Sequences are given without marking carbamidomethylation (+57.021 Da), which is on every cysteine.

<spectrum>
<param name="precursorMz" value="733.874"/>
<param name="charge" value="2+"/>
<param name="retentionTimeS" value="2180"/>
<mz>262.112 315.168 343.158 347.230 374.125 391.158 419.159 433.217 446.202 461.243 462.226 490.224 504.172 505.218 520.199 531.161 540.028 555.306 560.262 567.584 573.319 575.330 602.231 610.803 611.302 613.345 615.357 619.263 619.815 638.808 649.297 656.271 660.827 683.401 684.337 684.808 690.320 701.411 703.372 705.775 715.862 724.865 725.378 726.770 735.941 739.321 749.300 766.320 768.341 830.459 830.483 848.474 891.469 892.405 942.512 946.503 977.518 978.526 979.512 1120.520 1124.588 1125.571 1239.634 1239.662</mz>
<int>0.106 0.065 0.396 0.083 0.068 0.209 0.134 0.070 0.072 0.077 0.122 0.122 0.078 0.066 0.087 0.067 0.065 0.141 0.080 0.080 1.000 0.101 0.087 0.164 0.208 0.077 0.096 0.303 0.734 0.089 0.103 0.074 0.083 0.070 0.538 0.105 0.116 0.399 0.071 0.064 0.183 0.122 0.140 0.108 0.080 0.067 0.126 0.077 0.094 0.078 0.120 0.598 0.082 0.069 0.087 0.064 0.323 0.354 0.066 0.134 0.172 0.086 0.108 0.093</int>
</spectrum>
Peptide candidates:
  VENFEFKPELSK - 0.99
Chemical formula: C68H103N15O21
Calculated monoisotopic mass: 1465.7453 Da
Explained intensity: 63%
Bond coverage: 9 of 11
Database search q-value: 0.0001
Observed mass: 1465.733 Da
Peptide ends: one end was not made by the enzyme
Labelled peaks: 343.158 b(3); 347.230 y(3); 391.158 internal-ENF; 462.226 a(4); 490.224 b(4); 520.199 internal-ENFE; 555.306 y(5)-18; 573.319 y(5); 611.302 y(10)-17^2+; 619.263 b(5); 619.815 y(10)^2+; 660.827 b(11)^2+; 683.401 y(6)-18; 684.337 y(11)^2+; 701.411 y(6); 724.865 parent-18^2+; 749.300 b(6)-17; 848.474 y(7); 977.518 y(8); 978.526 y(8) isotope; 1120.520 b(9); 1124.588 y(9)

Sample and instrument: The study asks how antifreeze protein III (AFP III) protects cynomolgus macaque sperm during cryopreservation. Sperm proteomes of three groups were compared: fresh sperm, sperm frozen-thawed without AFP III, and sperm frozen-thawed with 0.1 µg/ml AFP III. Conditions of this sample: organism: Macaca fascicularis; material: sperm. Cleavage enzyme: trypsin. Acquired on timsTOF Pro.